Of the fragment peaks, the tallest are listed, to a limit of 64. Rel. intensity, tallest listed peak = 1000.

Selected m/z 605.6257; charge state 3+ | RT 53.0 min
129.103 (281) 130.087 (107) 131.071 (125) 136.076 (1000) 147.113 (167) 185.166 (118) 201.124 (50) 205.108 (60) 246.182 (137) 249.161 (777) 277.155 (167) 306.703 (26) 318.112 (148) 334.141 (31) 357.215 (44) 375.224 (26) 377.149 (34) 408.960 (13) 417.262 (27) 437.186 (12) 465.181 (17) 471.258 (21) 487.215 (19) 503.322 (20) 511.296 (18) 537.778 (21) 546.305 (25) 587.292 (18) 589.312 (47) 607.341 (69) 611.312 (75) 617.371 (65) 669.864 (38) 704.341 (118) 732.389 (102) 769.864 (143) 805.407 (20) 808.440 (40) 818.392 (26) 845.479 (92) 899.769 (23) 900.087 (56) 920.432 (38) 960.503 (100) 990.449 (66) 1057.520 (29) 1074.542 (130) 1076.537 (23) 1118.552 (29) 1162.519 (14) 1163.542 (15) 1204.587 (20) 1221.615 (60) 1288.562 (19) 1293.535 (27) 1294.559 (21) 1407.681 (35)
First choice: YIMGEFNDLDNKEVK
How sure: 99%
Formula: C80H123N19O27S
Matched intensity: 79%
Bond coverage: 12 of 14
Taxon: Plasmodium falciparum
Precursor neutral mass: 1813.855 Da
Order not fixed by the main ion series: Y1-I2, G4-E5
Marked peaks: 136.076 (Imm-Y) | 249.161 (a2) | 129.103 (y1-H2O) | 147.113 (y1) | 277.155 (b2) | 318.112 (internal MGE) | 769.864 (y13 2+) | 246.182 (y2) | 1074.542 (y9) | 704.341 (y12 2+) | 130.087 (y1-NH3) | 732.389 (y6) | 960.503 (y8) | 845.479 (y7) | 611.312 (y10 2+) | 617.371 (y5) | 1221.615 (y10) | 357.215 (y3-H2O) | 1407.681 (y12) | 377.149 (internal FND) | 334.141 (internal GEF) | 1057.520 (y9-NH3) | 375.224 (y3) | 471.258 (internal LDNK) | 1294.559 (b11-H2O) | 537.778 (y9 2+) | 1204.587 (y10-NH3) | 503.322 (y4) | 487.215 (internal DNKE) | 465.181 (internal MGEF)

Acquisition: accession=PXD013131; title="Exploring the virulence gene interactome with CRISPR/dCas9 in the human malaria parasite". Origin (species): Plasmodium falciparum 3D7. Recorded for this sample: strain: 3D7. The proteins underwent trypsin digestion. The mass spectrometer used was Q Exactive HF-X, with HCD as the fragmentation method.